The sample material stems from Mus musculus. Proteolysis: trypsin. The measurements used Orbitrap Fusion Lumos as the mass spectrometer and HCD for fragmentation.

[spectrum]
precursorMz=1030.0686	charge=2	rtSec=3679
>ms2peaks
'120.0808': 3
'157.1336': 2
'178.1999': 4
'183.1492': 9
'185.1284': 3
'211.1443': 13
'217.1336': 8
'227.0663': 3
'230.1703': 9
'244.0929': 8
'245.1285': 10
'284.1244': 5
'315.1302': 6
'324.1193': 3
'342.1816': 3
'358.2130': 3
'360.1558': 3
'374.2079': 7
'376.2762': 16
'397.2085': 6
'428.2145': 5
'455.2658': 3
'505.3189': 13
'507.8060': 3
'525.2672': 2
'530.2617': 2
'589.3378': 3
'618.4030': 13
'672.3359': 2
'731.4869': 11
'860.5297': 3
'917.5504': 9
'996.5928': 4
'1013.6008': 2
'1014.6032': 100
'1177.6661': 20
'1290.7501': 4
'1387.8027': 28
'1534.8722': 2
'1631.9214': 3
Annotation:
mz,ion
1014.6032,y7
1387.8027,y10
1177.6661,y8
376.2762,y1
618.4030,y3
505.3189,y2
211.1443,int(PL)
731.4869,y4
245.1285,int(PF)
917.5504,y6
183.1492,int(PL-CO)
230.1703,whole tag
244.0929,int(QD)
217.1336,int(PF-CO)
374.2079,int(PLY)
397.2085,int(PGEL)
315.1302,int(AQD)
428.2145,b4
284.1244,int(PGE)
1290.7501,y9
996.5928,y7-H2O
455.2658,int(PFPL)
860.5297,y5
1631.9214,y12
342.1816,int(PFP)
120.0808,imm(F)
589.3378,y8²⁺
360.1558,int(DPF)
185.1284,b2
358.2130,int(FPL)
1534.8722,y11
672.3359,b6
525.2672,b5
157.1336,a2
Candidate: LAQDPFPLYPGELLEK(tmt) (very strong)
Molecular formula: C95[13C]4H152N19[15N]O27
Mass error: -0.7 ppm
Share of listed intensity explained: 95%
Protein match: Major vault protein (Mvp, Q9EQK5)
Protein positions: 92-107